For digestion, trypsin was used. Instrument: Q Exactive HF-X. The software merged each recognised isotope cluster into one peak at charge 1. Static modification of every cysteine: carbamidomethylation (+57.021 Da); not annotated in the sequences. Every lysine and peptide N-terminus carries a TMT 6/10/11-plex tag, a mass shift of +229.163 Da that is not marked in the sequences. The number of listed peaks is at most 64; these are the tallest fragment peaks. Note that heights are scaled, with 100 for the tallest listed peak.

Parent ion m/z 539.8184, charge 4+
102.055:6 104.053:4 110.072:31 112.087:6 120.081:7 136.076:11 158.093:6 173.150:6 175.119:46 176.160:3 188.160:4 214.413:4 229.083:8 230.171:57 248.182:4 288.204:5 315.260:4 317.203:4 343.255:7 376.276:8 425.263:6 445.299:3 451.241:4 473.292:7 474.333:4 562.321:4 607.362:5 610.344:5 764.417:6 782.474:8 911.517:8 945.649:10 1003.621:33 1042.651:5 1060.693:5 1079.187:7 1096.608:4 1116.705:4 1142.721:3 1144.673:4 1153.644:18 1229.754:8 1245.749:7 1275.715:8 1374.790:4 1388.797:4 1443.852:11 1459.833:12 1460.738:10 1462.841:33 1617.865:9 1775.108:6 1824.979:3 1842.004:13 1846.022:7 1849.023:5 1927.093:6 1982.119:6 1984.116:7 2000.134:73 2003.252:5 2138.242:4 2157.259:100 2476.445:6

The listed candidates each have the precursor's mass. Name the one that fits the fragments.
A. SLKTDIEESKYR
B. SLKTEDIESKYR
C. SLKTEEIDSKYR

Candidate A: SLKTDIEESKYR.

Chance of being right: 99%
Matched peaks: immonium E 102.055, immonium R-NH3 112.087, immonium Y 136.076, y1-NH3 158.093, y1 175.119, tag ion 230.171, b1 317.203, y4 782.474, y5 911.517, b5 1003.621, b6 1116.705, y7 1153.644, b7 1245.749, b8 1374.790